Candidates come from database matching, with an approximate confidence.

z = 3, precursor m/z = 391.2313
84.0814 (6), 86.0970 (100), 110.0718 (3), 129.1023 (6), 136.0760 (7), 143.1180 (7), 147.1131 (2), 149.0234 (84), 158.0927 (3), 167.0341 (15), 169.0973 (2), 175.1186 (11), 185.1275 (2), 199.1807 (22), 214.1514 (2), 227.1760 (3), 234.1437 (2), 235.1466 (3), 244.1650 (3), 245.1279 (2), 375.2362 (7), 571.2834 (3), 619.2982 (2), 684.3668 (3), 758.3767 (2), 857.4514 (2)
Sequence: LLAVREDLSR
Chance of being right: 90%
Theoretical neutral mass: 1170.6721 Da
Error: -0.0 ppm
Explained intensity: 51%
Bonds covered: 4 of 9
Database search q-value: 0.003
Observed mass: 1170.672 Da
Peak labels: 86.0970 -> Imm-L/I, 158.0927 -> y1-NH3, 175.1186 -> y1, 185.1275 -> LA internal, 199.1807 -> a2, 227.1760 -> b2, 245.1279 -> y2-NH3, 375.2362 -> y3, 619.2982 -> y5, 758.3767 -> y6-NH3, 857.4514 -> y7-NH3

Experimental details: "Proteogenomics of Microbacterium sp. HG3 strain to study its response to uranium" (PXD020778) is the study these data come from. The sample was obtained from Microbacterium sp. The study examines the proteome of Microbacterium sp. HG3 exposed to 10 µM uranyl nitrate compared with unexposed control cultures. Samples were taken 30 min, 4 h and 24 h after exposure, and spectra were searched against a protein database derived from the strain's complete genome. The sample: strain: HG3. The protease used was trypsin. Instrument for these spectra: Q Exactive HF.